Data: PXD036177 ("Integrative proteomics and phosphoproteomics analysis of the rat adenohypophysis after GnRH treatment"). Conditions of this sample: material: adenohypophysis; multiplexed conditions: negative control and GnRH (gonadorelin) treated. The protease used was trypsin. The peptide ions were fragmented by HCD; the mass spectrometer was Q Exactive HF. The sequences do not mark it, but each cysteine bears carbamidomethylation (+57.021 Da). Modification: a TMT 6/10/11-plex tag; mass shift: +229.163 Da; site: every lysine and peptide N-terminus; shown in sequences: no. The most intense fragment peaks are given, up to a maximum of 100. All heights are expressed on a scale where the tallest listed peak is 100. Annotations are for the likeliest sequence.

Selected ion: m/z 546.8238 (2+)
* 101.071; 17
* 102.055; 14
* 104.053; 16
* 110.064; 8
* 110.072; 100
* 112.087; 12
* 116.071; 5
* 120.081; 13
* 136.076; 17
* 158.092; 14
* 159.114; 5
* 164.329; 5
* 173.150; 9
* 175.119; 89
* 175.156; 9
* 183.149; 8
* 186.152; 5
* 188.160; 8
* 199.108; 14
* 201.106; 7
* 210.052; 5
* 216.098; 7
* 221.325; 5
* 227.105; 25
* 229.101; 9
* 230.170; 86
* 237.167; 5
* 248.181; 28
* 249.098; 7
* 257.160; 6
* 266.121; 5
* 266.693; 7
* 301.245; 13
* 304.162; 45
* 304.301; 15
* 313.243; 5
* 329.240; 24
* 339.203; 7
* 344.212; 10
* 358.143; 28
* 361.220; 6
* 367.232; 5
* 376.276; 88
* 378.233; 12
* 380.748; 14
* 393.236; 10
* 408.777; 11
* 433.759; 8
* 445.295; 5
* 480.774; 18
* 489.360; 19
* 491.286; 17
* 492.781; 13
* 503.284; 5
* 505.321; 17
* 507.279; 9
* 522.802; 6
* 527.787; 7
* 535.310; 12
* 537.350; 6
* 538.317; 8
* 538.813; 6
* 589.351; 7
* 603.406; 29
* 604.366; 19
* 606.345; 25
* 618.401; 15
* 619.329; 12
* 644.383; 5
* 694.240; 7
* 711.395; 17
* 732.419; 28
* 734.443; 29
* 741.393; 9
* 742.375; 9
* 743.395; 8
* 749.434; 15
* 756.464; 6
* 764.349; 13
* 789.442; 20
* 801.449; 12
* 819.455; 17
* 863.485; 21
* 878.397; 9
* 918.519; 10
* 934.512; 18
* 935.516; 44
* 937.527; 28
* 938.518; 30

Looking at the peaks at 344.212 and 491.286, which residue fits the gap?
The separation is 147.074, consistent with phenylalanine (F) at residue mass 147.068.

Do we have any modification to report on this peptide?
No reportable modification.

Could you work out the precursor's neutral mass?
Applying (m/z − 1.00728) × 2 yields 1091.633 Da.

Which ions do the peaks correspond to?
- 175.119: y1+ +R
- 361.220: y3+ +SV
- 749.434: y6+ +FIQ
- 344.212: b1+ +N
- 491.286: b2+ +F
- 604.366: b3+ +I
- 732.419: b4+ +Q
- 819.455: b5+ +S
- 918.519: b6+ +V
- 158.092: y1-NH3+
- 257.160: y2-NH3+
- 801.449: b5-H2O+
- 538.317: parent-NH3++
- 101.071: Imm-Q
- 112.087: Imm-R-NH3
- 120.081: Imm-F
- 230.170: cleaved tag

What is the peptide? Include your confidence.
NFIQSVR
ID confidence: confident, 98%
Could also be: none close

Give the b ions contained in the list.
b1, b2, b3, b4, b5 and b6.

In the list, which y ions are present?
y1, y3 and y6.